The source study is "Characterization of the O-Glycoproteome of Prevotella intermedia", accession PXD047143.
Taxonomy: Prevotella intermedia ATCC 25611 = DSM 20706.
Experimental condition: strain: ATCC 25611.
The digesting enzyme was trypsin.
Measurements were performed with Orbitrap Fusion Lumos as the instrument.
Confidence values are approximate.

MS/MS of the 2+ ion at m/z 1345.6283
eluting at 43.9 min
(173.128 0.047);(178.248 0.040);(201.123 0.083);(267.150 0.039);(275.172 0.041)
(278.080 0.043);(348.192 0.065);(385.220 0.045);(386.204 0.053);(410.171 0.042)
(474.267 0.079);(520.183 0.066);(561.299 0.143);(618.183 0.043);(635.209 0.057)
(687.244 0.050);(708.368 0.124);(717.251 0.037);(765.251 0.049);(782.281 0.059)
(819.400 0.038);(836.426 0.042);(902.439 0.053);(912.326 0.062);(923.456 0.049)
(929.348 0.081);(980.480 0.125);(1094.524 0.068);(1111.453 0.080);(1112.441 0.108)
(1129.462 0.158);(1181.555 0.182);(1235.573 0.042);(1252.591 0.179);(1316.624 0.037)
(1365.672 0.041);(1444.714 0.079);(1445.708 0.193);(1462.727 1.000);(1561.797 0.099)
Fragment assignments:
275.17	y2
474.27	y4
561.30	y5
708.37	y6
836.43	y7
923.46	y8
980.48	y9
1094.52	y10
1181.56	y11
1252.59	y12
1365.67	y13
1462.73	y14
1561.80	y15
201.12	b2
348.19	b3
1129.46	b10
385.22	y3-H2O
386.20	y3-NH3
819.40	y7-NH3
1235.57	y12-NH3
1444.71	y14-H2O
1445.71	y14-NH3
1111.45	b10-H2O
1112.44	b10-NH3
173.13	a2
278.08	int NM[Dioxidation]
410.17	int FFD
Proposed sequence: TVFFDNM[Dioxidation]GNAVPLASNGSQFSAQQK
Probability: 85%
Alternatives: other (prob. 15%)
Modifications: dioxidation on M7 | Elemental formula: C116H176N32O40S | Calculated monoisotopic mass: 2689.2442 Da | Precursor mass error: -0.8 ppm | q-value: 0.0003 | Neutral mass: 2689.242 Da